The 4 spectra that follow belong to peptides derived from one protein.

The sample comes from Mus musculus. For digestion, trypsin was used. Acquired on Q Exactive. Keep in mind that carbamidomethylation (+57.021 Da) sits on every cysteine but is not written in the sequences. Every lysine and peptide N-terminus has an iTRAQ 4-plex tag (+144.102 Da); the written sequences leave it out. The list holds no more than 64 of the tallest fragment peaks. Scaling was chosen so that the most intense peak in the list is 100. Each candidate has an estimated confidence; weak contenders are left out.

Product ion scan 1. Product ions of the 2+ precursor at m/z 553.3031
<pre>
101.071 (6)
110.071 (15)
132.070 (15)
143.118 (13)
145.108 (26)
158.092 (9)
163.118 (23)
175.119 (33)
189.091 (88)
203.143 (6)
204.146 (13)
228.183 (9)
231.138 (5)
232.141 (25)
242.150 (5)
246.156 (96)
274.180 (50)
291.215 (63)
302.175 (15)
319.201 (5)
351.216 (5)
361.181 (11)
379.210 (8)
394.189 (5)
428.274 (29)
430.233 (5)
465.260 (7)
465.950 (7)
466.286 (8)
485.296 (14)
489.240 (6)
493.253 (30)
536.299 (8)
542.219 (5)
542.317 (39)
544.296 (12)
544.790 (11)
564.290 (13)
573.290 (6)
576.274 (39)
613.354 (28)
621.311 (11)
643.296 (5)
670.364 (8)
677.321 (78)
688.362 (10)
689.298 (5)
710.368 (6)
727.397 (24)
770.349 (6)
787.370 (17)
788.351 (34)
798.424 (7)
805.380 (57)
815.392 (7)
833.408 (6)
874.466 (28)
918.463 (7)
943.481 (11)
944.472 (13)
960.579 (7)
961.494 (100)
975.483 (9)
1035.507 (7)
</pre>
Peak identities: 110.07 Imm-H, 145.11 tag ion, 204.15 a(1), 232.14 b(1), 291.22 y(1), 351.22 a(2), 379.21 b(2), 428.27 y(2), 465.26 a(3), 485.30 y(3), 493.25 b(3), 536.30 a(4), 542.32 y(4), 544.30 precursor-H2O++, 544.79 precursor-NH3++, 564.29 b(4), 613.35 y(5), 621.31 b(5), 710.37 y(6)-NH3, 727.40 y(6), 815.39 b(7), 874.47 y(7)
Candidate peptides:
1. SFNAGGHK (99%)

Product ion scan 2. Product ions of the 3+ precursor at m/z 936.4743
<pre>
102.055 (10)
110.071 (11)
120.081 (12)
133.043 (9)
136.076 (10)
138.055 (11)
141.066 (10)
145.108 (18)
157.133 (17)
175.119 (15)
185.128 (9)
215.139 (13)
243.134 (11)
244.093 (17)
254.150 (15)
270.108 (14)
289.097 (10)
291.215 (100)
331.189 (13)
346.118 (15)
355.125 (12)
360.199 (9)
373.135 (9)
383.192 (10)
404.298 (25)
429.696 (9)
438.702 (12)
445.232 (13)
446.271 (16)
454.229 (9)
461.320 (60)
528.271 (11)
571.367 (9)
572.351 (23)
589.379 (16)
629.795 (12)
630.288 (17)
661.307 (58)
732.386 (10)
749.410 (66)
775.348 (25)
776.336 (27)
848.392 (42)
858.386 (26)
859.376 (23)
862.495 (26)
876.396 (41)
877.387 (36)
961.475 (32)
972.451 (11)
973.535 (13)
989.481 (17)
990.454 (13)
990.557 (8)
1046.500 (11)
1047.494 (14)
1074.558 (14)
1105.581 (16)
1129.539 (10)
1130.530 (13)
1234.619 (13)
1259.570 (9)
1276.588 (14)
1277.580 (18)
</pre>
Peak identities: 102.06 Imm-E, 133.04 Imm-C(cam), 145.11 tag ion, 157.13 internal IA-CO, 185.13 internal IA, 215.14 internal TL, 243.13 internal EI, 244.09 internal DQ, 289.10 internal CQ, 291.22 y(1), 331.19 b(1), 346.12 internal CQG, 355.13 internal EDQ-H2O, 373.14 internal EDQ, 404.30 y(2), 445.23 b(2), 461.32 y(3), 528.27 b(3)-H2O, 571.37 y(4)-H2O, 572.35 y(4)-NH3, 589.38 y(4), 661.31 b(4), 732.39 y(5)-NH3, 749.41 y(5), 775.35 b(5), 858.39 b(6)-H2O, 859.38 b(6)-NH3, 862.50 y(6), 876.40 b(6), 972.45 b(7)-NH3, 973.54 y(7)-NH3, 989.48 b(7), 990.56 y(7), 1046.50 b(8), 1047.49 b(8) isotope, 1105.58 y(8), 1129.54 b(9)-H2O, 1130.53 b(9)-NH3, 1234.62 y(9), 1259.57 b(10)-NH3, 1276.59 b(10)
Candidate peptides:
1. WNTDNTLGTEIAIEDQICQGLK (99%)

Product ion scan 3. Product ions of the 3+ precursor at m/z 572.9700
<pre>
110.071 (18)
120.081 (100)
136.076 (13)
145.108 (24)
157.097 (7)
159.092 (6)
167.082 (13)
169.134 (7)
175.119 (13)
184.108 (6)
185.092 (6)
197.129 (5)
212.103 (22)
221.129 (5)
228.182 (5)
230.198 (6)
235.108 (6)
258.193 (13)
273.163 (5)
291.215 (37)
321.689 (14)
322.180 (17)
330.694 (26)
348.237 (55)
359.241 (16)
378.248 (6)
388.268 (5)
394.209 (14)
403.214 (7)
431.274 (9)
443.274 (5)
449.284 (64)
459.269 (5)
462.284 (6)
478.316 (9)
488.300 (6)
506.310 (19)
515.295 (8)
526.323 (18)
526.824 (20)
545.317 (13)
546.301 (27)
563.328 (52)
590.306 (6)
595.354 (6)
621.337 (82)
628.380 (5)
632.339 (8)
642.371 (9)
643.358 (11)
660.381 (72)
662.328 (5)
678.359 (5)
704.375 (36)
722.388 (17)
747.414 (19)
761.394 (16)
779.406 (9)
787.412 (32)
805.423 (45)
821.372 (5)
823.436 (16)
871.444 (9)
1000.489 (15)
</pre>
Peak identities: 120.08 Imm-F, 145.11 tag ion, 157.10 internal SP-CO, 167.08 internal SP-H2O, 184.11 internal PN-CO, 185.09 internal SP, 212.10 internal PN, 230.20 a(1), 235.11 internal FS, 258.19 b(1), 273.16 y(4)-H2O++, 291.22 y(1), 321.69 y(5)-H2O++, 322.18 y(5)-NH3++, 330.69 y(5)++, 348.24 y(2), 359.24 b(2), 431.27 y(3)-H2O, 449.28 y(3), 478.32 a(3), 488.30 b(3)-H2O, 506.31 b(3), 545.32 y(4)-H2O, 546.30 y(4)-NH3, 563.33 y(4), 621.34 b(4), 642.37 y(5)-H2O, 643.36 y(5)-NH3, 660.38 y(5), 704.38 b(5)-H2O, 722.39 b(5), 747.41 y(6), 805.42 b(6)-H2O, 823.44 b(6)
Candidate peptides:
1. LTFDTTFSPNTGK (99%)

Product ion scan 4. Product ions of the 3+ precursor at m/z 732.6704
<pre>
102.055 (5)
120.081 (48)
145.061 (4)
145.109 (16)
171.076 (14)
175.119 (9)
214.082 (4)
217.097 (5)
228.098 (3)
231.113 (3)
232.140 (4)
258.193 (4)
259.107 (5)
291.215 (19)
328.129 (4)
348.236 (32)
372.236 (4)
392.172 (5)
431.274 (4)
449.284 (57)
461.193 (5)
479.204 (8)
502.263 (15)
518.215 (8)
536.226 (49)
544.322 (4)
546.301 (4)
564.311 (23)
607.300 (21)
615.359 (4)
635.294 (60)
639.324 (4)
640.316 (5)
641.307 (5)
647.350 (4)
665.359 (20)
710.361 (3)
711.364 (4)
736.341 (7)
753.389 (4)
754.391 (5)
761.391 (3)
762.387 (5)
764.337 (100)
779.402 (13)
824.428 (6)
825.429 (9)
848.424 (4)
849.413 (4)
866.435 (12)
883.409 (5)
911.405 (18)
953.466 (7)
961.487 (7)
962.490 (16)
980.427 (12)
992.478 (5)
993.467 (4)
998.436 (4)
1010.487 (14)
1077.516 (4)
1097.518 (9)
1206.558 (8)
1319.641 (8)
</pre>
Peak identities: 102.06 Imm-E, 120.08 Imm-F, 145.06 internal SG, 145.11 tag ion, 232.14 b(1), 291.22 y(1), 348.24 y(2), 392.17 b(2), 431.27 y(3)-H2O, 449.28 y(3), 461.19 b(3)-H2O, 479.20 b(3), 518.22 b(4)-H2O, 536.23 b(4), 546.30 y(4)-H2O, 564.31 y(4), 607.30 a(5), 635.29 b(5), 647.35 y(5)-H2O, 665.36 y(5), 736.34 a(6), 761.39 y(6)-H2O, 764.34 b(6), 779.40 y(6), 848.42 y(7)-H2O, 849.41 y(7)-NH3, 866.44 y(7), 883.41 a(7), 911.41 b(7), 953.47 y(8), 980.43 b(8)-H2O, 992.48 y(9)-H2O, 993.47 y(9)-NH3, 998.44 b(8), 1010.49 y(9), 1097.52 y(10)
Candidate peptides:
1. SCSGVEFSTSGSSNTDTGK (99%)

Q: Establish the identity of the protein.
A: Non-selective voltage-gated ion channel VDAC2 (Vdac2, Q60930).

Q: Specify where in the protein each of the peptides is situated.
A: SCSGVEFSTSGSSNTDTGK (47-65), WNTDNTLGTEIAIEDQICQGLK (87-108), LTFDTTFSPNTGK (109-121), SFNAGGHK (279-286).

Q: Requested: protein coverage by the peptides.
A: Sequence coverage is 21% (62 of 295 residues).